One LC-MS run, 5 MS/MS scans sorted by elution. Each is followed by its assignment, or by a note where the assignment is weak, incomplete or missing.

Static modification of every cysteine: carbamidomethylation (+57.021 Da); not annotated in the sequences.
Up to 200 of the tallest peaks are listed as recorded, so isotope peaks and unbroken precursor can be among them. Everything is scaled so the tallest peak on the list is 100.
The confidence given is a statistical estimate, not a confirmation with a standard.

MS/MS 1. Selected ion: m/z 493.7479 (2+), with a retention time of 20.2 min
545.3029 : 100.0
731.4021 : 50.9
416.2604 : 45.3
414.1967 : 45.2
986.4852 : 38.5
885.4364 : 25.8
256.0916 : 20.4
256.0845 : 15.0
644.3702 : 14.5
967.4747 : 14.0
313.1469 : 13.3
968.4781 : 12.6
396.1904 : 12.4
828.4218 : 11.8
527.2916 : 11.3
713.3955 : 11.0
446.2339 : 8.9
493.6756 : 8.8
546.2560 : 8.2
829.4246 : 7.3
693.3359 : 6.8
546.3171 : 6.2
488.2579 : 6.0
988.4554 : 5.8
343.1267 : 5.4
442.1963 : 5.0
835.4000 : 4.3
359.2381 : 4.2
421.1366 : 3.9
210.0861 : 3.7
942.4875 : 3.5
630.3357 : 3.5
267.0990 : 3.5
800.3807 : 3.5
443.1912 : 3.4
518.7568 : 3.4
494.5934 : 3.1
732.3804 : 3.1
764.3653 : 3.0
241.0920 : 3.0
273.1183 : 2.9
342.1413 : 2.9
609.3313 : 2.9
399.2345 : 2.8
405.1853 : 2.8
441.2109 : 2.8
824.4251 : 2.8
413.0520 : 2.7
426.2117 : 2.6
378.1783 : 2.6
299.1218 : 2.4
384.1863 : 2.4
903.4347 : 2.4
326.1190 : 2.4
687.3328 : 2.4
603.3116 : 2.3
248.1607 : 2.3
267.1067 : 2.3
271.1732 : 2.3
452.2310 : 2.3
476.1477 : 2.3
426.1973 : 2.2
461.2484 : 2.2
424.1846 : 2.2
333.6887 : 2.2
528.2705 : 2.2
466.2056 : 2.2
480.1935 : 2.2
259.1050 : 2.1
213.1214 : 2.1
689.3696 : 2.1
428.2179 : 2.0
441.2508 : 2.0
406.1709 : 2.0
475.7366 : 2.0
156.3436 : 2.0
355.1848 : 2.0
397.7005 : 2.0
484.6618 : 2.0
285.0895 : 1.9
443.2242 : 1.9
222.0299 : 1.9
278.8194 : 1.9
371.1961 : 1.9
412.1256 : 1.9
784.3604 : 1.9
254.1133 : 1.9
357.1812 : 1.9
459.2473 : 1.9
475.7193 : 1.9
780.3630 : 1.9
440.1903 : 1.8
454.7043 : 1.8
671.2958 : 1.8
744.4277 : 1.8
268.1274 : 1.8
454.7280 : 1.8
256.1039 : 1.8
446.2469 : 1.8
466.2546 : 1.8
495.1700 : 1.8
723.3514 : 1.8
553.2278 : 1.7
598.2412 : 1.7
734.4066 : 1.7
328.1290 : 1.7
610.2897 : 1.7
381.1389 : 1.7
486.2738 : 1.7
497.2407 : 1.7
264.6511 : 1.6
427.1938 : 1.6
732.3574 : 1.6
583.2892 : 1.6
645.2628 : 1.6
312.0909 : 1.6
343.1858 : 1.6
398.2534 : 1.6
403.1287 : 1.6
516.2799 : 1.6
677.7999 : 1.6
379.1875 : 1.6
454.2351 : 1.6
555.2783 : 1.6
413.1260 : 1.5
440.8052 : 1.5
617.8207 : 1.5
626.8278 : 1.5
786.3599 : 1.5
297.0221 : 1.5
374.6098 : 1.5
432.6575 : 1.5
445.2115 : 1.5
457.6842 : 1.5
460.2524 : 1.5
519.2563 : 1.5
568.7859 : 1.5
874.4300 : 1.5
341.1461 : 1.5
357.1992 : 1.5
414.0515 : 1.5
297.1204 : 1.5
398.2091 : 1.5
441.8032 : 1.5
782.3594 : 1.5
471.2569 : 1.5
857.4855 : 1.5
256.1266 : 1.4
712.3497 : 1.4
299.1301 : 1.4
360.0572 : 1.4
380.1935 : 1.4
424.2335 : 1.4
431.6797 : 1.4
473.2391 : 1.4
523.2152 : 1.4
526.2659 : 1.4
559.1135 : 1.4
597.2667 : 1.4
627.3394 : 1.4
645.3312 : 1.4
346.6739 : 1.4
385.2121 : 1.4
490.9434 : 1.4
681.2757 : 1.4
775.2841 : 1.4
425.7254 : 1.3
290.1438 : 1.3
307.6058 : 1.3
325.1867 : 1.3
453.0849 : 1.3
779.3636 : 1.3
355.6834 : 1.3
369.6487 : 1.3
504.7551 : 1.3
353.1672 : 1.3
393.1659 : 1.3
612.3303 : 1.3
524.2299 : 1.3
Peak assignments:
359.2381 y3
416.2604 y4
545.3029 y5
644.3702 y6
731.4021 y7
828.4218 y8
885.4364 y9
443.2242 y9++
256.0916 b3
343.1267 b4
442.1963 b5
271.1732 y2-NH3
399.2345 y4-NH3
527.2916 y5-H2O
528.2705 y5-NH3
627.3394 y6-NH3
713.3955 y7-H2O
357.1992 y7-H2O++
424.1846 b5-H2O
553.2278 b6-H2O
681.2757 b8-H2O
414.1967 a5
986.4852 prec
341.1461 internal GD(-h2o)SV
829.4246 y8 isotope
Ranking:
  TGD(-h2o)SVEGAIR: moderate
  T(-h2o)GDSVEGAIR: very weak

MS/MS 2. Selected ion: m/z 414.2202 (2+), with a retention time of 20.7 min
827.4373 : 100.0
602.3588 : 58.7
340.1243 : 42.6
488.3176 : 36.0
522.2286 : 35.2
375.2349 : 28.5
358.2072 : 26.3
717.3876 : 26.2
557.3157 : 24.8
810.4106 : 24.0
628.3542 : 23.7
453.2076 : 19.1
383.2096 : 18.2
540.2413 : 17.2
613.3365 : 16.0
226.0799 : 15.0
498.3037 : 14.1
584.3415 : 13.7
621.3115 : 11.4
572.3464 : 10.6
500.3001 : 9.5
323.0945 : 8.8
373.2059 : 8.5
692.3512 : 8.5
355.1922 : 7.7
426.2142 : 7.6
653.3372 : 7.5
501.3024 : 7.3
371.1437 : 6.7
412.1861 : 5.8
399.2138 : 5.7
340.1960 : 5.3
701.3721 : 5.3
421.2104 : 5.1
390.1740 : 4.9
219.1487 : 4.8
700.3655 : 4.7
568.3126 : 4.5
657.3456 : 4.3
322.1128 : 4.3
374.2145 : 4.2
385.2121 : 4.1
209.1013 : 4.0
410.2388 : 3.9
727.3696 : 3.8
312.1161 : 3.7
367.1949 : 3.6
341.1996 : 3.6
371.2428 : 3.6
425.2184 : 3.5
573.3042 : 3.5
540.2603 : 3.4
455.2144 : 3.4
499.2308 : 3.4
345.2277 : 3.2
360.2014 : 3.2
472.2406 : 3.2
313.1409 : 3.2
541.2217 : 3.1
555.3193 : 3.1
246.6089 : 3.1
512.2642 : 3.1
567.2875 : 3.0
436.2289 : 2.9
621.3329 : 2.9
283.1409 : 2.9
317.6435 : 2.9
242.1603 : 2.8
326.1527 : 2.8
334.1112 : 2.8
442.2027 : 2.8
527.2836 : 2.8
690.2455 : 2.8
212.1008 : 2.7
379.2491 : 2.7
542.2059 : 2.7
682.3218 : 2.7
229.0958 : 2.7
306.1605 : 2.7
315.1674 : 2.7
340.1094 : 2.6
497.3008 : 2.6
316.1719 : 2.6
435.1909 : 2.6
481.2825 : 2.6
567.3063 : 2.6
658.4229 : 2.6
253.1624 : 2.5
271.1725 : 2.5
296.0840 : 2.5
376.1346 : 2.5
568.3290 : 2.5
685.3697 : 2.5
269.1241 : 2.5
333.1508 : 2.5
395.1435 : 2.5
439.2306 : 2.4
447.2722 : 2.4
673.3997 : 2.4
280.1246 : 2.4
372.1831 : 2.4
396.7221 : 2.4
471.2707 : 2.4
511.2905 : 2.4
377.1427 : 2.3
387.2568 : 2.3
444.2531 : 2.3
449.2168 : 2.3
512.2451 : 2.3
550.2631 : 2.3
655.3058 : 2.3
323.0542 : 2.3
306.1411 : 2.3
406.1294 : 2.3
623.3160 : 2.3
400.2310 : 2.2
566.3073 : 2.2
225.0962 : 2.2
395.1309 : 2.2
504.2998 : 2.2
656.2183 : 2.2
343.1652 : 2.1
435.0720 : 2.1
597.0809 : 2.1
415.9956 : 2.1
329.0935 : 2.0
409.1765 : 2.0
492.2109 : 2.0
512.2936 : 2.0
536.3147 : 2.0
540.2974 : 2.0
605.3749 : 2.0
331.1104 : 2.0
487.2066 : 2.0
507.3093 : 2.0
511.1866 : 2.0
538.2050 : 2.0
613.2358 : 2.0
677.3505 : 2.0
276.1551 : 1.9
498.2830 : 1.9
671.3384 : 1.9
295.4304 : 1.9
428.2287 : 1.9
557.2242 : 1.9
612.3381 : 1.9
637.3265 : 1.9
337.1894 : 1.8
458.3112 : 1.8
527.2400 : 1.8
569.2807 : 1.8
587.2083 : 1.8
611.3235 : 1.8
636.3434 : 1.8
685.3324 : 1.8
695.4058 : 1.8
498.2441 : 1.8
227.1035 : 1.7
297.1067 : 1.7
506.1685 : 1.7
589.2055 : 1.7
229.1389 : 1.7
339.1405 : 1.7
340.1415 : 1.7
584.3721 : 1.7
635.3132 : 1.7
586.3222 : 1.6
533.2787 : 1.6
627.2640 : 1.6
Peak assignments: nothing assigned
Ranking: no reliable match

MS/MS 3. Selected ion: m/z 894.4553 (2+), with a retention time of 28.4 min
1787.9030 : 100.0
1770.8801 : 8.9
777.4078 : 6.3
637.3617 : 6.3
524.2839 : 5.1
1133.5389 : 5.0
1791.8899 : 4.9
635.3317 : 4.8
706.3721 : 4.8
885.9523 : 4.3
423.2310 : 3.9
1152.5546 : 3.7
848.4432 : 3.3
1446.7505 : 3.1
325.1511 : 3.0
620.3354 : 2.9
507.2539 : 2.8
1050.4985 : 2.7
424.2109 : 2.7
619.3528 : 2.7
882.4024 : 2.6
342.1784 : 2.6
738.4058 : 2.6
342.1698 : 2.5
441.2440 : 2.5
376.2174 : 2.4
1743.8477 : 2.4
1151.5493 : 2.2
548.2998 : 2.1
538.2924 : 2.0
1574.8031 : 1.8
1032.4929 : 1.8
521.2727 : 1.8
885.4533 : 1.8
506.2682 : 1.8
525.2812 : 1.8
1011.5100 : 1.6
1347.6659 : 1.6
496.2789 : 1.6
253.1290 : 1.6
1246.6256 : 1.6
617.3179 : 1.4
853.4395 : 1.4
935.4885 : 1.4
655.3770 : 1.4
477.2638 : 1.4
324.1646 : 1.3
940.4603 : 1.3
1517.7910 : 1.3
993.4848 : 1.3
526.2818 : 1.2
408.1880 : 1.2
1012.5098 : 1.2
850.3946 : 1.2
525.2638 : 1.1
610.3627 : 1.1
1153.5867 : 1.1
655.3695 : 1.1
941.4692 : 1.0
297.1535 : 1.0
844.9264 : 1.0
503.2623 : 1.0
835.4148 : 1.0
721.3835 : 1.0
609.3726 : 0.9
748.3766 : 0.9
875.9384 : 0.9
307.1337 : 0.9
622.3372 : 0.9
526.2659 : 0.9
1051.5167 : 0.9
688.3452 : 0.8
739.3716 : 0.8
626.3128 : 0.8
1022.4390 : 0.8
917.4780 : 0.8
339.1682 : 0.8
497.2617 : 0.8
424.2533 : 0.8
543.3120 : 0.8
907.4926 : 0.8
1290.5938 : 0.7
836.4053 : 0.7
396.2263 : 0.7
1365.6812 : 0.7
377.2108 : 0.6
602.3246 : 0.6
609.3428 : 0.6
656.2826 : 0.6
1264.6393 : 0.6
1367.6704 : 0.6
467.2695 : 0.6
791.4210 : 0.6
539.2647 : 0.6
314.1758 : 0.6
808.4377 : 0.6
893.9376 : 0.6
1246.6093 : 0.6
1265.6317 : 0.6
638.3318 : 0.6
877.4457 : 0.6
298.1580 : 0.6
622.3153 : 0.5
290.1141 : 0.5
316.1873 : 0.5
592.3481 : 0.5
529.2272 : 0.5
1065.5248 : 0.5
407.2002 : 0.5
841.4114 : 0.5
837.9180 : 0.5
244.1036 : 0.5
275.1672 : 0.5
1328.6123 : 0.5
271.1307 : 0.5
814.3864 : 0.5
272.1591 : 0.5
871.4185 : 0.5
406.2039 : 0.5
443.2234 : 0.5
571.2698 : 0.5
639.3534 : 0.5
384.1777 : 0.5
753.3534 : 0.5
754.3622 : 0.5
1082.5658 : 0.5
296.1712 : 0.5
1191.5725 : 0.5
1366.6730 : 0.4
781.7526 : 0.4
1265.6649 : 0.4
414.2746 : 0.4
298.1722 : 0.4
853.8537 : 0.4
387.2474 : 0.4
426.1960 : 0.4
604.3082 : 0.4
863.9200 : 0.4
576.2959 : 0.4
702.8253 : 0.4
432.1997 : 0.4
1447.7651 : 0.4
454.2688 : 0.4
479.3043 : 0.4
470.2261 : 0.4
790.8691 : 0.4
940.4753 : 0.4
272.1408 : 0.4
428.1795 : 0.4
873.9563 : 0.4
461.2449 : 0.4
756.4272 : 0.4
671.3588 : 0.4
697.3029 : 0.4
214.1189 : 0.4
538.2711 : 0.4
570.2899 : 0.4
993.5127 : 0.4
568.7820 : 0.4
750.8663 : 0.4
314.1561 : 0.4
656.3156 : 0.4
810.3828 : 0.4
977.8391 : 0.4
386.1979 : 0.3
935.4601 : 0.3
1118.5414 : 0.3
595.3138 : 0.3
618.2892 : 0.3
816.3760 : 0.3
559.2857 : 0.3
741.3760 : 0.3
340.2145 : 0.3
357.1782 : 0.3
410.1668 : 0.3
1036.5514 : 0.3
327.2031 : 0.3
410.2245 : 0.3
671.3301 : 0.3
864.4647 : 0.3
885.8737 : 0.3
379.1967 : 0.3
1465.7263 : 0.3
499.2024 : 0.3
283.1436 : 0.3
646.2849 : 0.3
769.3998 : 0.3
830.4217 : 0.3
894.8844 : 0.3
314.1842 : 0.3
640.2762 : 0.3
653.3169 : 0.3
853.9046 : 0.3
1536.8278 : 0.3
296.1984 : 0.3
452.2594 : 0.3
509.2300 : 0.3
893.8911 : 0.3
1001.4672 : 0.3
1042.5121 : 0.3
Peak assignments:
275.1672 y3
376.2174 y4
477.2638 y5
548.2998 y6
635.3317 y7
706.3721 y8
777.4078 y9
848.4432 y10
935.4885 y11
1050.4985 y12
1151.5493 y13
1264.6393 y14
1347.6659 y15
1446.7505 y16
1517.7910 y17
1574.8031 y18
844.9264 y19++
214.1189 b2
342.1784 b4
441.2440 b5
524.2839 b6
637.3617 b7
738.4058 b8
853.4395 b9
940.4603 b10
1011.5100 b11
1153.5867 b13
617.3179 y7-H2O
830.4217 y10-H2O
917.4780 y11-H2O
1032.4929 y12-H2O
1133.5389 y13-H2O
1246.6256 y14-H2O
750.8663 y17-NH3++
253.1290 b3-H2O
324.1646 b4-H2O
325.1511 b4-NH3
423.2310 b5-H2O
424.2109 b5-NH3
506.2682 b6-H2O
507.2539 b6-NH3
619.3528 b7-H2O
620.3354 b7-NH3
721.3835 b8-NH3
835.4148 b9-H2O
836.4053 b9-NH3
993.4848 b11-H2O
1065.5248 b12-NH3
609.3726 a7
885.4533 prec-H2O++
885.9523 prec-NH3++
1787.9030 prec
296.1984 internal VT(-h2o)I
941.4692 b10 isotope
1012.5098 b11 isotope
1265.6317 y14 isotope
1447.7651 y16 isotope
Ranking:
  VNGAVT(-h2o)ITDSAAASATTAGK: strong

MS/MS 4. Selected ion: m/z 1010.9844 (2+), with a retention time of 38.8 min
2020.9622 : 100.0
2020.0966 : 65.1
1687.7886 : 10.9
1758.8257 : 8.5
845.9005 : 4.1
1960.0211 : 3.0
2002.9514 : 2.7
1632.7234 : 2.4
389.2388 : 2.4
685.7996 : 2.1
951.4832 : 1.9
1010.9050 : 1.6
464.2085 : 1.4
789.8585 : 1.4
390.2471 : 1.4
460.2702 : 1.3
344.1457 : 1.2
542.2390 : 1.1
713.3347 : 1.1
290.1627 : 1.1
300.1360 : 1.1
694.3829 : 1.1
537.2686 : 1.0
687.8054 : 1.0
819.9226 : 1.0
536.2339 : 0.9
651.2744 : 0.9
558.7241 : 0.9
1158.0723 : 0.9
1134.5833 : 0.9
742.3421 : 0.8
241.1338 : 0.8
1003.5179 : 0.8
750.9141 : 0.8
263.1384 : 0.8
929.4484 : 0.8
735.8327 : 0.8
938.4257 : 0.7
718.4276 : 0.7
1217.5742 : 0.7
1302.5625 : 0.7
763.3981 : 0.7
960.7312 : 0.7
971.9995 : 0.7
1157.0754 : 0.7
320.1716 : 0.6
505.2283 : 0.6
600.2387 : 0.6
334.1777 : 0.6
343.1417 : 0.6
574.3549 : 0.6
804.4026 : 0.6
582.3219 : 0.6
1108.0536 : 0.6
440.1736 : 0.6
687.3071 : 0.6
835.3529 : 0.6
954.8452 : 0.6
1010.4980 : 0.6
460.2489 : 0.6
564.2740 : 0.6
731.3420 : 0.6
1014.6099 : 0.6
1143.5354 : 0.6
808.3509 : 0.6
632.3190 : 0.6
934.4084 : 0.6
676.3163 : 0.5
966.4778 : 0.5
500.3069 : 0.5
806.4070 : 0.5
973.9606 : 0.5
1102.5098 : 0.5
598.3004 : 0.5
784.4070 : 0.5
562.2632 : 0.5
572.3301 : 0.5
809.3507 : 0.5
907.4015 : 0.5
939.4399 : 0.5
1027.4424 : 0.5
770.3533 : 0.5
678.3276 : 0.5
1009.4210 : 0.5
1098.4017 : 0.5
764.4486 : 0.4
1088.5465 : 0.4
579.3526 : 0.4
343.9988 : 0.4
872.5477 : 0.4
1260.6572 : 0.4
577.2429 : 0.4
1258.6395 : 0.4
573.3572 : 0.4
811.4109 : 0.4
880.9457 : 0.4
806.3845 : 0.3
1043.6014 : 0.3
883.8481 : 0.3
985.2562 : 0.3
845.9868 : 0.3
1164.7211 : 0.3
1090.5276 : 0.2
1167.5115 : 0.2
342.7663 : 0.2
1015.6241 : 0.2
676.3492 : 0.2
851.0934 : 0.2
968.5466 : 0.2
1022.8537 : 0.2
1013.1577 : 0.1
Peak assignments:
389.2388 y3
460.2702 y4
573.3572 y5
1088.5465 y9
1687.7886 y14
1758.8257 y15
929.4484 y16++
263.1384 b2
334.1777 b3
562.2632 b5
676.3163 b6
1632.7234 b14
808.3509 b14-NH3++
2020.9622 prec
Ranking:
  YVAPMNQEHAFCLAIEK: strong

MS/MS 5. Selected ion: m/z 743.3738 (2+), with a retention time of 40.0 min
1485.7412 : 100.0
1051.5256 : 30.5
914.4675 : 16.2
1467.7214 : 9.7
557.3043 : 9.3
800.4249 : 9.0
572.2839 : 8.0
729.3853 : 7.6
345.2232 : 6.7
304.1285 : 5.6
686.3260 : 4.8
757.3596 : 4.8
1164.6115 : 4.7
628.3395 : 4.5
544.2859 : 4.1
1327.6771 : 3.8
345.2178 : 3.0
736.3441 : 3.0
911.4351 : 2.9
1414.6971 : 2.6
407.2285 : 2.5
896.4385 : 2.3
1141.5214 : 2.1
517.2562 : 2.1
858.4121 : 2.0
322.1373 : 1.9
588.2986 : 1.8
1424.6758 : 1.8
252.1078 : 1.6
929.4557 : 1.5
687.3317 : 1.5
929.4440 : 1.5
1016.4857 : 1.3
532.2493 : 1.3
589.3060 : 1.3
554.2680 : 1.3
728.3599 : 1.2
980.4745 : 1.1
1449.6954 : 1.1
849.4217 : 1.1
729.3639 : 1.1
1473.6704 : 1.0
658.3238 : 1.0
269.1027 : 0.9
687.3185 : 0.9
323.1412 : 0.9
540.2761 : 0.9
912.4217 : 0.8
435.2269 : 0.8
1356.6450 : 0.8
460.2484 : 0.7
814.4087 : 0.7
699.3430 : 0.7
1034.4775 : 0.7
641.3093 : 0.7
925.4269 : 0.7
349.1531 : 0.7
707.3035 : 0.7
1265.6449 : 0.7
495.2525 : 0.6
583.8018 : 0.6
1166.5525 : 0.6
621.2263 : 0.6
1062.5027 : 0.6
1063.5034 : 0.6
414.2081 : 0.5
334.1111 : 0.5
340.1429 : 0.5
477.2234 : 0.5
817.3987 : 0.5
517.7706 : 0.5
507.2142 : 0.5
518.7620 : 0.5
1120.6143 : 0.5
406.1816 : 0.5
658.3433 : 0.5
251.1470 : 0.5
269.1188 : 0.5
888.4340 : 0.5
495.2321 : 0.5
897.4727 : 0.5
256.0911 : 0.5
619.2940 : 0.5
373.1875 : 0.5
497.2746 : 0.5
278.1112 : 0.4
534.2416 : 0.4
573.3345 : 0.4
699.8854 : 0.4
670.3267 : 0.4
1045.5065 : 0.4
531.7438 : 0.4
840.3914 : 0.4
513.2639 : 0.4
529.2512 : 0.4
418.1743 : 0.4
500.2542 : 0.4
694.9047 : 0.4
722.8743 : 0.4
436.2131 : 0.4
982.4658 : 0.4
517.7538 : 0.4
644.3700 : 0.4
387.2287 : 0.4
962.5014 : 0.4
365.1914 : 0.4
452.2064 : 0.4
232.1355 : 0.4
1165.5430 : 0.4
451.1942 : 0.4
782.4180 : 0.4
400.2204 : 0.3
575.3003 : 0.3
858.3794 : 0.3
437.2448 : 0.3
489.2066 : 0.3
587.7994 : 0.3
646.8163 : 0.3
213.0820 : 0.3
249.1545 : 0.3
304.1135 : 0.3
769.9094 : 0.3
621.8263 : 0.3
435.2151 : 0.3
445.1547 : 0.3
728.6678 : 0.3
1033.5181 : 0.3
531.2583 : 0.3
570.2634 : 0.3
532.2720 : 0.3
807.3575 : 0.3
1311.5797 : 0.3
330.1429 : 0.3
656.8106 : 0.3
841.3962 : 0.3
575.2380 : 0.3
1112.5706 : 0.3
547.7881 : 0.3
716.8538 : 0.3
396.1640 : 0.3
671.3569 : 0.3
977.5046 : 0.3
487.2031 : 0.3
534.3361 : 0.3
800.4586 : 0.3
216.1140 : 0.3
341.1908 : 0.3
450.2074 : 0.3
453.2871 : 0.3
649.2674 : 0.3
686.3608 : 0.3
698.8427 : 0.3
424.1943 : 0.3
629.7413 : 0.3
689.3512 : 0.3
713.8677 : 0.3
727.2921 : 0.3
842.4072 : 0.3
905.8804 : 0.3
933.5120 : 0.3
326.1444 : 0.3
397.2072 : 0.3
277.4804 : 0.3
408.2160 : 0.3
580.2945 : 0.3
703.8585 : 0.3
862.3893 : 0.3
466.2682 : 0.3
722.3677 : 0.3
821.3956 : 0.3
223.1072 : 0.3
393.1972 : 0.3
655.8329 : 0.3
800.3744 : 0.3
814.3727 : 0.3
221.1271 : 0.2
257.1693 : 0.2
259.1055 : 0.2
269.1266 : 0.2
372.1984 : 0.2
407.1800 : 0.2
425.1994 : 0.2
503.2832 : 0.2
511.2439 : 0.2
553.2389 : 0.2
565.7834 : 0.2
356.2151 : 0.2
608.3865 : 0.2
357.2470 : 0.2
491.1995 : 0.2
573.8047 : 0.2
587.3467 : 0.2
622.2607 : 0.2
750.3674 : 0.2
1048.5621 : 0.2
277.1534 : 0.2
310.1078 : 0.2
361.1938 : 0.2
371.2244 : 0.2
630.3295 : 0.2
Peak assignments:
232.1355 y2
345.2232 y3
460.2484 y4
557.3043 y5
628.3395 y6
729.3853 y7
365.1914 y7++
800.4249 y8
914.4675 y9
1051.5256 y10
1164.6115 y11
1327.6771 y12
1414.6971 y13
322.1373 b3
435.2269 b4
572.2839 b5
686.3260 b6
757.3596 b7
858.4121 b8
929.4440 b9
1141.5214 b11
540.2761 y5-NH3
782.4180 y8-H2O
1033.5181 y10-H2O
517.2562 y10-H2O++
573.8047 y11-H2O++
655.8329 y12-NH3++
698.8427 y13-H2O++
699.3430 y13-NH3++
304.1285 b3-H2O
554.2680 b5-H2O
840.3914 b8-H2O
911.4351 b9-H2O
912.4217 b9-NH3
619.2940 b12-NH3++
407.2285 a4
544.2859 a5
729.3639 a7
1485.7412 prec
252.1078 internal HN
277.1534 internal YI
397.2072 internal APDL
424.1943 internal HNAT
323.1412 b3 isotope
517.7538 y10-H2O++ isotope
687.3317 b6 isotope
841.3962 b8-H2O isotope
842.4072 b8-H2O 2nd isotope
Ranking:
  ASYIHNATAPDLGR: very strong

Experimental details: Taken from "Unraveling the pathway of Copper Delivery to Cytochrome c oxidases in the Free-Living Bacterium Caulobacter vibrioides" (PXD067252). The sample was prepared from Caulobacter vibrioides NA1000. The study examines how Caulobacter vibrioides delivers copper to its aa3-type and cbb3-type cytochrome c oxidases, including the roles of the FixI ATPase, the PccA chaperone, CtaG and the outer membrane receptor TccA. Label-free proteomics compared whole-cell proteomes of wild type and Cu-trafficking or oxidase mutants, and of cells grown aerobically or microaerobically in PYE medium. Experimental condition: strain: NA1000; material: whole cells. Cleavage enzyme: trypsin. Source instrument: timsTOF Pro.